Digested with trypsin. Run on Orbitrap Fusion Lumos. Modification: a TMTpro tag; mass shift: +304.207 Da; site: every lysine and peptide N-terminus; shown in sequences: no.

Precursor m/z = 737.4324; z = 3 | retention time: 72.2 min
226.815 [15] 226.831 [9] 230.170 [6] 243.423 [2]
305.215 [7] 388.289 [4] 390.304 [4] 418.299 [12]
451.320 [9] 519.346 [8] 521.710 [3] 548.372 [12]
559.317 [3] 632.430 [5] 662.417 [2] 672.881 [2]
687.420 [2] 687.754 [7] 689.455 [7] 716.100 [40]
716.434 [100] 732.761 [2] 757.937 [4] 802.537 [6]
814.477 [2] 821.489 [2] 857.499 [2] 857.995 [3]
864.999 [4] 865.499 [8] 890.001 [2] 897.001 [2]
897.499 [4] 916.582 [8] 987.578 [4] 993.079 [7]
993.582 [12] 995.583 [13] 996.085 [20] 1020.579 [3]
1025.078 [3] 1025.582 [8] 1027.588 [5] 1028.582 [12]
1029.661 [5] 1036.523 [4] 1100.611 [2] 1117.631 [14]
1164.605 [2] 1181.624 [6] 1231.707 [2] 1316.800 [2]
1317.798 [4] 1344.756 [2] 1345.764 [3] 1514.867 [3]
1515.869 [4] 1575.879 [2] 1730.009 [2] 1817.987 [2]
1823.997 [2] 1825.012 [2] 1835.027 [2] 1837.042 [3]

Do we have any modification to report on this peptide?
The answer is yes: oxidation on M12.

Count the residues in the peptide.
15 amino acid residues.

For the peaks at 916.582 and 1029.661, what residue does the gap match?
The gap is 113.079, which matches leucine or isoleucine (L/I), residue mass 113.084.

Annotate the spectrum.
y1 +K (451.320); y8 (1181.624); y14++ (897.001); b1 +I (418.299); b2 +T (519.346); b3 +I (632.430); b4 +G (689.455); b5 +L (802.537); b6 +N (916.582); b7 +L (1029.661); y7-CH4SO (1020.579); y8-CH4SO (1117.631); y8-NH3 (1164.605); y10-CH4SO (1344.756); y12-CH4SO (1514.867); y14-CH4SO++ (864.999); a1 (390.304); parent-CH4SO+++ (716.100); tag ion (305.215); parent-CH4SO+++ iso1 (716.434); y14-CH4SO++ iso1 (865.499); y14++ iso1 (897.499); y12-CH4SO iso1 (1515.869)

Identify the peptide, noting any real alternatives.
ITIGLNLPSGEM[Oxidation]GRK
Est. probability: 99%
Competing matches: none